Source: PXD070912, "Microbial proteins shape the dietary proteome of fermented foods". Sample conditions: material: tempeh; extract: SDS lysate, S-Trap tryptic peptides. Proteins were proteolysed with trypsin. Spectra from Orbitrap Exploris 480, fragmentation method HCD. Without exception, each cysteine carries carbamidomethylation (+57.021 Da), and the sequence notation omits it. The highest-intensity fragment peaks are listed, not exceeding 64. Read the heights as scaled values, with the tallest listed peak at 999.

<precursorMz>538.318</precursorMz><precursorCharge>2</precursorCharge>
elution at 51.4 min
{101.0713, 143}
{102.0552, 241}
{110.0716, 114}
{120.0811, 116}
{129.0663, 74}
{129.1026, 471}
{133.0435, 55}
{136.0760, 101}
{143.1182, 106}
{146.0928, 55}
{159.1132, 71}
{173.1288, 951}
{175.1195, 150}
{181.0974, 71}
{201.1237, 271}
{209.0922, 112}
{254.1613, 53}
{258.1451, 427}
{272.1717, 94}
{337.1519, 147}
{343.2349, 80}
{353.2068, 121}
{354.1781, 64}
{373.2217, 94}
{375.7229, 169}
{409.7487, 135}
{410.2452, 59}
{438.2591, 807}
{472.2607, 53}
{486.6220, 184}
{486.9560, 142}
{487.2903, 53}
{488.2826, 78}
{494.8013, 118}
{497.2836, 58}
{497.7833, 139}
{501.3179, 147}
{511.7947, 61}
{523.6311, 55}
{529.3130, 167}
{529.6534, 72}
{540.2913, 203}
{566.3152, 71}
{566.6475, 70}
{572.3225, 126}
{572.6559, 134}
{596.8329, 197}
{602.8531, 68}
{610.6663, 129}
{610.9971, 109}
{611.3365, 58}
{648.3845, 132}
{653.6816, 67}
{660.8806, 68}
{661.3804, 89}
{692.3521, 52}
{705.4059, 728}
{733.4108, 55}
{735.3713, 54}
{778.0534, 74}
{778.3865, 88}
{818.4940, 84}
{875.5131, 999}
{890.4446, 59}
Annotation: 175.1195 (y1), 272.1717 (y2), 373.2217 (y3), 501.3179 (y4), 648.3845 (y5), 705.4059 (y6), 353.2068 (y6(2+)), 818.4940 (y7), 409.7487 (y7(2+)), 875.5131 (y8), 438.2591 (y8(2+)), 494.8013 (y9(2+)), 201.1237 (b2), 258.1451 (b3), 254.1613 (y2-18), 410.2452 (b5-18), 173.1288 (a2), 529.3130 (p-18(2+)), 120.0811 (imm. F)
Rank 1: SIGLGFKTPR (prob. 99%)
Mods: none
Share of listed intensity explained: 54%
Cleavages seen: 9 of 9
Measured neutral mass: 1074.621 Da